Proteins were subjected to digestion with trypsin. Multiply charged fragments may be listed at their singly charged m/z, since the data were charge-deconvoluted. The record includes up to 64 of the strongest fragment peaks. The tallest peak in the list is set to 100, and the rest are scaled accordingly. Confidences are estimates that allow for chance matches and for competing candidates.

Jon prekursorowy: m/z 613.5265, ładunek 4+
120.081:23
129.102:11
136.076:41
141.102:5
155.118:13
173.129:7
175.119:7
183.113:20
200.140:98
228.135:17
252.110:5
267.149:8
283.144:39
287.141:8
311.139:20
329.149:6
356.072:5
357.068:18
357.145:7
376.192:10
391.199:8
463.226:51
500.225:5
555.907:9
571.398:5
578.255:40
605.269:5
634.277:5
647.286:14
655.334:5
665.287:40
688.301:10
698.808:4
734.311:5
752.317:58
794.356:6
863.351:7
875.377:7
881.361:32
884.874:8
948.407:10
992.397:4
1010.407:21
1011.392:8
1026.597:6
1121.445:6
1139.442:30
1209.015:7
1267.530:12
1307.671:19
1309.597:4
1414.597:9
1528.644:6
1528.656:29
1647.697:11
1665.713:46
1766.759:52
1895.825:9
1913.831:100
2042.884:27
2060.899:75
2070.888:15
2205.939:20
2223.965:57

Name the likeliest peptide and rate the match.
1. NLYFFTHNFKEEESSDSNSR, probability 0.99

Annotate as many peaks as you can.
m/z 1913.831: y16
m/z 200.140: a2
m/z 2060.899: y17
m/z 752.317: y7
m/z 2223.965: y18
m/z 1766.759: y15
m/z 463.226: y4
m/z 1665.713: y14
m/z 136.076: imm. Y
m/z 578.255: y5
m/z 665.287: y6
m/z 283.144: YF-CO internal
m/z 881.361: y8
m/z 1139.442: y10
m/z 1528.656: y13
m/z 2042.884: y17-H2O
m/z 120.081: imm. F
m/z 1010.407: y9
m/z 2205.939: y18-H2O
m/z 311.139: YF internal
m/z 228.135: b2
m/z 1647.697: y14-H2O
m/z 376.192: y3
m/z 948.407: y16-H2O++
m/z 1895.825: y16-H2O
m/z 555.907: y14+++
m/z 391.199: b3
m/z 863.351: y8-H2O
m/z 175.119: y1
m/z 875.377: y15-NH3++
m/z 1121.445: y10-H2O
m/z 252.110: HN internal
m/z 634.277: y11++
m/z 734.311: y7-H2O
m/z 500.225: FTHN internal
m/z 698.808: y12-H2O++
m/z 992.397: y9-H2O

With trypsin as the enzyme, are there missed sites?
Yes: after K10 (1 in all).

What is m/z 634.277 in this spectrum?
The ion y11++ gives the peak at m/z 634.277; it corresponds to the last 11 residues (KEEESSDSNSR), charge 2+.

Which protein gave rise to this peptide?
NFX1-type zinc finger-containing protein 1-like (LOC113498514, A0A7E5W1E6, Trichoplusia ni), residues 1023 to 1042.

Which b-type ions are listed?
b2 and b3.